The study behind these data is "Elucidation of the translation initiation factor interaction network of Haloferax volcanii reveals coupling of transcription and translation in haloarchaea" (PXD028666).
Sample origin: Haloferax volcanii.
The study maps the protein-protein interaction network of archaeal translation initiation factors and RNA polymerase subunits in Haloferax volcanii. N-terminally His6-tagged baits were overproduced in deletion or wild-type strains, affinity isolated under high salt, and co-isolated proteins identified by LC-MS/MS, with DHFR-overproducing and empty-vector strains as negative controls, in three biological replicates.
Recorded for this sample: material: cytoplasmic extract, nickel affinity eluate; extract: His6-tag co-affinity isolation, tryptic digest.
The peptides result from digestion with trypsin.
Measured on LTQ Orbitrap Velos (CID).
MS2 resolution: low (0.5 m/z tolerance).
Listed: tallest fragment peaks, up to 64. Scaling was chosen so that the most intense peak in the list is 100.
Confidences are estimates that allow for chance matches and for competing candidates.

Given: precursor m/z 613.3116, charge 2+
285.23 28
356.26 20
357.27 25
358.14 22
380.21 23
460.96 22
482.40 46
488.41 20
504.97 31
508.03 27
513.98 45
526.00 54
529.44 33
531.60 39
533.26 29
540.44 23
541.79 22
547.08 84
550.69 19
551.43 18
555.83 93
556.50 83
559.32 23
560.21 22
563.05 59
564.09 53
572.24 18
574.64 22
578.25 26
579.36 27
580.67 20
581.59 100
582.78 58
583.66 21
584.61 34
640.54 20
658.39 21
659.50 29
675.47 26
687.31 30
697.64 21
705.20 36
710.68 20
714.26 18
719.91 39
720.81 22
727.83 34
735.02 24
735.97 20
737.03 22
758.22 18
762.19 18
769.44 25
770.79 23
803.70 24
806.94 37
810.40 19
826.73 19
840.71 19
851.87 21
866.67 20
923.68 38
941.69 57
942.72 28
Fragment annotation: 285.23 y2 +HE, 556.50 y5 +VAT, 555.83 y10^2+, 769.44 b7, 840.71 b8 +A, 941.69 b9 +T, 942.72 b9 13C
Match: DGDRLLVATHE
Assignment confidence: 95%
Mods: none; Share of listed intensity explained: 16%